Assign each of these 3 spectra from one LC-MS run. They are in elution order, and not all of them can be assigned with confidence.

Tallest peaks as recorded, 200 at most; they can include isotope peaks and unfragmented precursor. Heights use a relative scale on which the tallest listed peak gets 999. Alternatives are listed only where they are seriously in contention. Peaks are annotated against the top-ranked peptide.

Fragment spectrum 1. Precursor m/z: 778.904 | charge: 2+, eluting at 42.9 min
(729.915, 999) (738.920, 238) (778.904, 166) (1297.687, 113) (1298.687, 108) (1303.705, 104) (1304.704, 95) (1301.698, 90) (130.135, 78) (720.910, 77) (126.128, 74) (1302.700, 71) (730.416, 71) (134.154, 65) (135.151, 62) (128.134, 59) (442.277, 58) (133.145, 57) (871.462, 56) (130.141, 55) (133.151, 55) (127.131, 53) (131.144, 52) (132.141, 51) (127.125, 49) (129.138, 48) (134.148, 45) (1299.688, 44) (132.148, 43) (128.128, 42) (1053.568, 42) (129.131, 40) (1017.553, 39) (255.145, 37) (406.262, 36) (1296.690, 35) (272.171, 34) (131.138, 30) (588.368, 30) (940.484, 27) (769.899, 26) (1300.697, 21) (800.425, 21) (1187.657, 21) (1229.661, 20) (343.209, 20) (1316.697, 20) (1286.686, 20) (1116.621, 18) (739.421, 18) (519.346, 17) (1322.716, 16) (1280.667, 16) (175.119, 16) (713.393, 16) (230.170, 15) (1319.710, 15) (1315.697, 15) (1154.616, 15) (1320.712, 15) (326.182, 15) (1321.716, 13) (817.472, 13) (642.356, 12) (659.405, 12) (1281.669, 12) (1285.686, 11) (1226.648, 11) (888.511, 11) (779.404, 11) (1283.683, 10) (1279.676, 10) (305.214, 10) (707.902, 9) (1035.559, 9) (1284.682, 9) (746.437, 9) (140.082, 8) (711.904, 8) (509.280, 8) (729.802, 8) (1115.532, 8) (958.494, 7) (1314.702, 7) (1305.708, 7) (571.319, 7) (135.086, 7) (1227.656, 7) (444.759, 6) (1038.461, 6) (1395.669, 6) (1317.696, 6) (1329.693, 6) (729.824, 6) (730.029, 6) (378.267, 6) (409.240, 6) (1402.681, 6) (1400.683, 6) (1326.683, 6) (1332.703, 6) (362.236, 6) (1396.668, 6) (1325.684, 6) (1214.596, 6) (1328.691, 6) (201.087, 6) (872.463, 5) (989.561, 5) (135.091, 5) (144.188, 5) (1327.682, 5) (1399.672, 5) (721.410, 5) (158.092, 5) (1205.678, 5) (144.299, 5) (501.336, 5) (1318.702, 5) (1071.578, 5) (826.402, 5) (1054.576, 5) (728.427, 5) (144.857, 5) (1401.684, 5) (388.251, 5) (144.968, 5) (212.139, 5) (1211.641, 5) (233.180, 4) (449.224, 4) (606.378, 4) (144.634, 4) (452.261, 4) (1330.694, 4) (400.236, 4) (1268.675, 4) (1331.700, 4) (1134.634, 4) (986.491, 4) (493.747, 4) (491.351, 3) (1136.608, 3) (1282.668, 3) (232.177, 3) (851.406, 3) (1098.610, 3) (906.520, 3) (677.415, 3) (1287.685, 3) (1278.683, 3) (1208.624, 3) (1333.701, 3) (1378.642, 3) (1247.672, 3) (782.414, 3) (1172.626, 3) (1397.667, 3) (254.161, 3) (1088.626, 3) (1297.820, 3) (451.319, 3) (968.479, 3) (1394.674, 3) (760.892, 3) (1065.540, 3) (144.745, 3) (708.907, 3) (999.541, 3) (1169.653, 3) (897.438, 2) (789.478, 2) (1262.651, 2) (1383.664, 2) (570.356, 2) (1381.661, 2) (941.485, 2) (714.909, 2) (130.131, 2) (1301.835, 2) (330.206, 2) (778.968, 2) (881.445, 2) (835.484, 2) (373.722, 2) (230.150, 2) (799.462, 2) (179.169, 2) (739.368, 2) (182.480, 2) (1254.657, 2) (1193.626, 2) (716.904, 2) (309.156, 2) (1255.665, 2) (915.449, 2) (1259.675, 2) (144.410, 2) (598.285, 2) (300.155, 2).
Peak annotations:
m/z 175.119: y1 +R
m/z 272.171: y2 +P
m/z 343.209: y3 +A
m/z 442.277: y4 +V
m/z 571.319: y5 +E
m/z 642.356: y6 +A
m/z 713.393: y7 +A
m/z 800.425: y8 +S
m/z 871.462: y9 +A
m/z 1038.461: y10 +S(+79.97)
m/z 406.262: b1 +(+304.21)-T
m/z 519.346: b2 +L
m/z 915.449: b6
m/z 986.491: b7 +A
m/z 1115.532: b8 +E
m/z 1214.596: b9 +V
m/z 158.092: y1-NH3
m/z 254.161: y2-H2O
m/z 255.145: y2-NH3
m/z 326.182: y3-NH3
m/z 782.414: y8-H2O
m/z 940.484: y10-H3PO4
m/z 1053.568: y11-H3PO4
m/z 501.336: b2-H2O
m/z 588.368: b3-H3PO4
m/z 659.405: b4-H3PO4
m/z 739.368: b4-H2O
m/z 746.437: b5-H3PO4
m/z 826.402: b5-H2O
m/z 817.472: b6-H3PO4
m/z 897.438: b6-H2O
m/z 888.511: b7-H3PO4
m/z 968.479: b7-H2O
m/z 1017.553: b8-H3PO4
m/z 1116.621: b9-H3PO4
m/z 1187.657: b10-H3PO4
m/z 378.267: a1
m/z 491.351: a2
m/z 958.494: a7
m/z 729.915: parent-H3PO4++
m/z 769.899: parent-H2O++
m/z 778.904: parent++
m/z 201.087: internal-AE
m/z 300.155: internal-AEV
m/z 305.214: whole tag
m/z 126.128: tag reporter
m/z 127.125: tag reporter
m/z 127.131: tag reporter
m/z 128.128: tag reporter
m/z 128.134: tag reporter
m/z 129.131: tag reporter
m/z 129.138: tag reporter
m/z 130.131: tag reporter
m/z 130.135: tag reporter
m/z 130.141: tag reporter
m/z 131.138: tag reporter
m/z 131.144: tag reporter
m/z 132.141: tag reporter
m/z 132.148: tag reporter
m/z 133.145: tag reporter
m/z 133.151: tag reporter
m/z 134.148: tag reporter
m/z 134.154: tag reporter
m/z 135.151: tag reporter
m/z 730.416: parent-H3PO4++ iso1
m/z 779.404: parent++ iso1
m/z 872.463: y9 iso1
m/z 941.485: y10-H3PO4 iso1
m/z 1054.576: y11-H3PO4 iso1
Suggested sequence: (+304.21)-TLS(+79.97)ASAAEVAPR
How sure: 0.99

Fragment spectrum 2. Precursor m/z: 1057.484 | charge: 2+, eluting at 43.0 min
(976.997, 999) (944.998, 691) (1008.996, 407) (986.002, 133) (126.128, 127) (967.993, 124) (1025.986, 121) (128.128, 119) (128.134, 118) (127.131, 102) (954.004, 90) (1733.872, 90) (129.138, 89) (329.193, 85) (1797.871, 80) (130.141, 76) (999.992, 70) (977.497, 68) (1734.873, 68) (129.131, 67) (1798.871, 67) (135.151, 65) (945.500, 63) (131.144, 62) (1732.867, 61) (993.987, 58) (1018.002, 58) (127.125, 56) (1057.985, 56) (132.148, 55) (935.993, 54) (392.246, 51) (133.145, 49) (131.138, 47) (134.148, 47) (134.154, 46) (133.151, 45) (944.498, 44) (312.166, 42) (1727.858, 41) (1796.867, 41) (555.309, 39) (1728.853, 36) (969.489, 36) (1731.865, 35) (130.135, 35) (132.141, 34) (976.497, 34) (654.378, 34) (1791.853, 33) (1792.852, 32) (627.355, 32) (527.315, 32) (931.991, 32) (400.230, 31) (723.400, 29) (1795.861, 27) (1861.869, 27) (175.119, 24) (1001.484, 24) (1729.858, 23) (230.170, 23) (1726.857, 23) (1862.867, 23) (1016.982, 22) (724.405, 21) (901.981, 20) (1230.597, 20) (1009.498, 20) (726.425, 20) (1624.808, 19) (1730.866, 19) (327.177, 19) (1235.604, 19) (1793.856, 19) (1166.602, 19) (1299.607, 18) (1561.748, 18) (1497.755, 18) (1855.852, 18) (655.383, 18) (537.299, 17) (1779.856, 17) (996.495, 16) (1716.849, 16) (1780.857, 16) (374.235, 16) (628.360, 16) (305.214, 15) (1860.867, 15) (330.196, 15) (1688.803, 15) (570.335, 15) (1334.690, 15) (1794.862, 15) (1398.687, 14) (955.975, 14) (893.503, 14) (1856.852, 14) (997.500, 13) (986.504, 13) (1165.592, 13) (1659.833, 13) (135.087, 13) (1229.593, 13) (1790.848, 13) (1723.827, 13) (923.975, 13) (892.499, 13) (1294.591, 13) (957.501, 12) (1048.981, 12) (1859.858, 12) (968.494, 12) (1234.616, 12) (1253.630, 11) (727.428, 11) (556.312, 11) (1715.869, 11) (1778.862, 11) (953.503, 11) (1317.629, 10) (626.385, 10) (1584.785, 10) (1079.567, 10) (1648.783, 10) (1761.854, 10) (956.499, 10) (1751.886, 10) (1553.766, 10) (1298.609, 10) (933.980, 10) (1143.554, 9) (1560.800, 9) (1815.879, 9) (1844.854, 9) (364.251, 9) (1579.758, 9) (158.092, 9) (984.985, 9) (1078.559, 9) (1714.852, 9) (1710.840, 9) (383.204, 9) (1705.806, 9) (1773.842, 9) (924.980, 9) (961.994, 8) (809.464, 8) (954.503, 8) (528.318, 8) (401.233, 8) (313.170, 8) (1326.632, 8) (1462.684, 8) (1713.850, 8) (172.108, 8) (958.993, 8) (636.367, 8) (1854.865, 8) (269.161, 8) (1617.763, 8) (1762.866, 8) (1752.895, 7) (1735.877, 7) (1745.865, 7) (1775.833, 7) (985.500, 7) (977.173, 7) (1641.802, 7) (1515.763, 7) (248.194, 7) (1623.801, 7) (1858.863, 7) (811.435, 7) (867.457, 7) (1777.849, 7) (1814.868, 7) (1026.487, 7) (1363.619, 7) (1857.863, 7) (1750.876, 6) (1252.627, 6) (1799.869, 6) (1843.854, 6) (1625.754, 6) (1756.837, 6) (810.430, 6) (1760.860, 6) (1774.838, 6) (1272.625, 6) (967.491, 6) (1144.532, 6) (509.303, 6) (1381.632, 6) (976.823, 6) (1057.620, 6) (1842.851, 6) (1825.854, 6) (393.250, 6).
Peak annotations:
m/z 175.119: y1 +R
m/z 329.193: y3 +PG
m/z 400.230: y4 +A
m/z 570.335: y6 +GL
m/z 627.355: y7 +G
m/z 726.425: y8 +V
m/z 392.246: b1 +(+304.21)-S
m/z 555.309: b2 +Y
m/z 654.378: b3 +V
m/z 158.092: y1-NH3
m/z 312.166: y3-NH3
m/z 383.204: y4-NH3
m/z 809.464: y9-CH4SO
m/z 956.499: y10-CH4SO
m/z 1229.593: y13-CH4SO
m/z 537.299: b2-H2O
m/z 636.367: b3-H2O
m/z 723.400: b4-H3PO4
m/z 810.430: b5-H3PO4
m/z 867.457: b6-H3PO4
m/z 996.495: b7-H3PO4
m/z 364.251: a1
m/z 527.315: a2
m/z 626.385: a3
m/z 305.214: whole tag
m/z 126.128: tag reporter
m/z 127.125: tag reporter
m/z 127.131: tag reporter
m/z 128.128: tag reporter
m/z 128.134: tag reporter
m/z 129.131: tag reporter
m/z 129.138: tag reporter
m/z 130.135: tag reporter
m/z 130.141: tag reporter
m/z 131.138: tag reporter
m/z 131.144: tag reporter
m/z 132.141: tag reporter
m/z 132.148: tag reporter
m/z 133.145: tag reporter
m/z 133.151: tag reporter
m/z 134.148: tag reporter
m/z 134.154: tag reporter
m/z 135.151: tag reporter
m/z 313.170: y3-NH3 iso1
m/z 330.196: y3 iso1
m/z 393.250: b1 iso1
m/z 401.233: y4 iso1
m/z 528.318: a2 iso1
m/z 556.312: b2 iso1
m/z 628.360: y7 iso1
m/z 655.383: b3 iso1
m/z 724.405: b4-H3PO4 iso1
m/z 727.428: y8 iso1
m/z 997.500: b7-H3PO4 iso1
Suggested sequence: (+304.21)-SYVS(+79.97)SGEM(+15.99)M(+15.99)VGGLAPGR
How sure: 0.65
Other contenders: (+304.21)-SYVSS(+79.97)GEM(+15.99)M(+15.99)VGGLAPGR [0.25]
The site of the modification is ambiguous.

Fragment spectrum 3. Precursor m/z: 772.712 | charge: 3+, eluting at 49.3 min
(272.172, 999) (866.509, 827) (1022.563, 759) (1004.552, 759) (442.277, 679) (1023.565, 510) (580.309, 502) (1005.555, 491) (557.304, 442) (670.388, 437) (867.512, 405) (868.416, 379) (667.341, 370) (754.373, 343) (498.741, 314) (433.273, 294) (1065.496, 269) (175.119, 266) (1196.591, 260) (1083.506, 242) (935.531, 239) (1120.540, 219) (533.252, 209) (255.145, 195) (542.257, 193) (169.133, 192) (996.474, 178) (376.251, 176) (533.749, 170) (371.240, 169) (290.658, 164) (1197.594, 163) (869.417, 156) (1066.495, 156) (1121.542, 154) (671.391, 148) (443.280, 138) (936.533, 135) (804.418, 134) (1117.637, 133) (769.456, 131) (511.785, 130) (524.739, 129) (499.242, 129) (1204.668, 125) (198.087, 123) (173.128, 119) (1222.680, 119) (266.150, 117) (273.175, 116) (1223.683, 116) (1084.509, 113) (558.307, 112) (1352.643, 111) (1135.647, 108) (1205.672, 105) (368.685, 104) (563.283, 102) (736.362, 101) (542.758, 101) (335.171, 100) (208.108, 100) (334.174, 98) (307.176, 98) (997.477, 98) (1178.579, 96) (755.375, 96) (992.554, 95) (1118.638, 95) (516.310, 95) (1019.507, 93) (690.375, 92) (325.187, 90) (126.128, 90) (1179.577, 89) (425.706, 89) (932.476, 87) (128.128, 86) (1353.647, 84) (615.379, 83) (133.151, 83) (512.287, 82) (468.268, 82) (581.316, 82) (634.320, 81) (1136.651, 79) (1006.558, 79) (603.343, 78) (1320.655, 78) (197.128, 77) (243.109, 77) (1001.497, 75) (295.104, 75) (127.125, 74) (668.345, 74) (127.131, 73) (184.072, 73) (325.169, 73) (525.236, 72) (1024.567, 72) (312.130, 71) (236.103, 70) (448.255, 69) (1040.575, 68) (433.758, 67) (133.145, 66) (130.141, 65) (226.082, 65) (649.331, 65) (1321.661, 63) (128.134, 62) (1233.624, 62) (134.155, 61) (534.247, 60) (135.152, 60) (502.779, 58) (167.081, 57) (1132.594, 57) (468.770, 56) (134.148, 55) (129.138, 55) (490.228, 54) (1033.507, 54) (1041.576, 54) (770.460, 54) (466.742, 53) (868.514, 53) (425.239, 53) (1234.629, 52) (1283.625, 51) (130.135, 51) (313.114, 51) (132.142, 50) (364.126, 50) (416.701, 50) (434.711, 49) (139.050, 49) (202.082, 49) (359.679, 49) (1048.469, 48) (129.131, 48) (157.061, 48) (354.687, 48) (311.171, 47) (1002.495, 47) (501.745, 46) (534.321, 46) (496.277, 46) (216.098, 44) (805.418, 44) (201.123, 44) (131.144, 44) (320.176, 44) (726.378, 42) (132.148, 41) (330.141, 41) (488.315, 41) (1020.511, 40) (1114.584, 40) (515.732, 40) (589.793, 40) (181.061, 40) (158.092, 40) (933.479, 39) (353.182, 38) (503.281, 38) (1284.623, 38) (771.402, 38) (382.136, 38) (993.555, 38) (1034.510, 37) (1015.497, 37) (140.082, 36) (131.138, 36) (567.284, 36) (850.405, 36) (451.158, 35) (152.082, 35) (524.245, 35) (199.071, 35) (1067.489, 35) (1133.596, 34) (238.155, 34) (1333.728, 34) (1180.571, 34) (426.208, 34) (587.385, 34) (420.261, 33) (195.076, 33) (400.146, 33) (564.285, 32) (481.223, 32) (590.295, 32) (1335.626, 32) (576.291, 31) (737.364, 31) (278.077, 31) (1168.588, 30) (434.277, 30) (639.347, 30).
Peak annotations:
m/z 175.119: y1 +R
m/z 272.172: y2 +P
m/z 371.240: y3 +V
m/z 442.277: y4 +A
m/z 557.304: y5 +D
m/z 670.388: y6 +L
m/z 769.456: y7 +V
m/z 866.509: y8 +P
m/z 433.758: y8++
m/z 1033.507: y9 +S(+79.97)
m/z 1120.540: y10 +S
m/z 1233.624: y11 +I
m/z 1320.655: y12 +S
m/z 376.251: b1 +(+304.21)-A
m/z 433.273: b2 +G
m/z 580.309: b3 +M(+15.99)
m/z 667.341: b4 +S
m/z 754.373: b5 +S
m/z 868.416: b6 +N
m/z 996.474: b7 +Q
m/z 1083.506: b8 +S
m/z 1196.591: b9 +I
m/z 1283.625: b10 +S
m/z 158.092: y1-NH3
m/z 255.145: y2-NH3
m/z 935.531: y9-H3PO4
m/z 1015.497: y9-H2O
m/z 468.268: y9-H3PO4++
m/z 1022.563: y10-H3PO4
m/z 511.785: y10-H3PO4++
m/z 1135.647: y11-H3PO4
m/z 1222.680: y12-H3PO4
m/z 516.310: b3-CH4SO
m/z 603.343: b4-CH4SO
m/z 649.331: b4-H2O
m/z 690.375: b5-CH4SO
m/z 736.362: b5-H2O
m/z 804.418: b6-CH4SO
m/z 850.405: b6-H2O
m/z 932.476: b7-CH4SO
m/z 1019.507: b8-CH4SO
m/z 1065.496: b8-H2O
m/z 1132.594: b9-CH4SO
m/z 1178.579: b9-H2O
m/z 1352.643: b11-H3PO4
m/z 639.347: a4
m/z 726.378: a5
m/z 1168.588: a9
m/z 169.133: internal-PV-CO
m/z 173.128: internal-SI-CO
m/z 184.072: internal-SN-H2O
m/z 197.128: internal-PV
m/z 198.087: internal-QS-H2O
m/z 201.123: internal-SI
m/z 202.082: internal-SN
m/z 216.098: internal-QS
m/z 243.109: internal-NQ
m/z 312.130: internal-SNQ-H2O
m/z 330.141: internal-SNQ
m/z 364.126: internal-S(+79.97)PV
m/z 425.239: internal-PVLD
m/z 451.158: internal-SS(+79.97)PV
m/z 496.277: internal-PVLDA
m/z 126.128: tag reporter
m/z 127.125: tag reporter
m/z 127.131: tag reporter
m/z 128.128: tag reporter
m/z 128.134: tag reporter
m/z 129.131: tag reporter
m/z 129.138: tag reporter
m/z 130.135: tag reporter
m/z 130.141: tag reporter
m/z 131.138: tag reporter
m/z 131.144: tag reporter
m/z 132.142: tag reporter
m/z 132.148: tag reporter
m/z 133.145: tag reporter
m/z 133.151: tag reporter
m/z 134.148: tag reporter
m/z 134.155: tag reporter
m/z 135.152: tag reporter
m/z 273.175: y2 iso1
m/z 434.277: b2 iso1
m/z 443.280: y4 iso1
m/z 468.770: y9-H3PO4++ iso1
m/z 512.287: y10-H3PO4++ iso1
m/z 558.307: y5 iso1
m/z 581.316: b3 iso1
m/z 668.345: b4 iso1
m/z 671.391: y6 iso1
m/z 737.364: b5-H2O iso1
m/z 755.375: b5 iso1
m/z 770.460: y7 iso1
m/z 805.418: b6-CH4SO iso1
m/z 867.512: y8 iso1
m/z 868.514: y8 iso2
m/z 869.417: b6 iso1
m/z 933.479: b7-CH4SO iso1
m/z 936.533: y9-H3PO4 iso1
m/z 997.477: b7 iso1
m/z 1020.511: b8-CH4SO iso1
m/z 1023.565: y10-H3PO4 iso1
m/z 1024.567: y10-H3PO4 iso2
m/z 1034.510: y9 iso1
m/z 1066.495: b8-H2O iso1
m/z 1067.489: b8-H2O iso2
m/z 1084.509: b8 iso1
m/z 1121.542: y10 iso1
m/z 1133.596: b9-CH4SO iso1
m/z 1136.651: y11-H3PO4 iso1
m/z 1179.577: b9-H2O iso1
m/z 1180.571: b9-H2O iso2
m/z 1197.594: b9 iso1
m/z 1223.683: y12-H3PO4 iso1
m/z 1234.629: y11 iso1
m/z 1284.623: b10 iso1
m/z 1321.661: y12 iso1
m/z 1353.647: b11-H3PO4 iso1
Suggested sequence: (+304.21)-AGM(+15.99)SSNQSISS(+79.97)PVLDAVPR
How sure: 0.99

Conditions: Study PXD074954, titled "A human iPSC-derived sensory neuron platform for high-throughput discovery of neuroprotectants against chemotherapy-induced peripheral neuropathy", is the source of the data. The analysed material came from Homo sapiens. The study builds a human iPSC-derived sensory neuron model of paclitaxel-induced axon degeneration and screens kinase inhibitors for neuroprotection, identifying STE20 kinases (MAP4K4, MINK1, TNIK) as targets. This dataset holds the 24 high-pH reversed-phase fractions of one TMTpro 18plex phosphoproteome multiplex, in which the compared conditions are mixed within each run. Conditions of this sample: run type: fraction series; extract: Fe-NTA phosphopeptide enrichment; fraction: 11. The enzyme used for digestion was trypsin. Spectra from Orbitrap Ascend, fragmentation method HCD.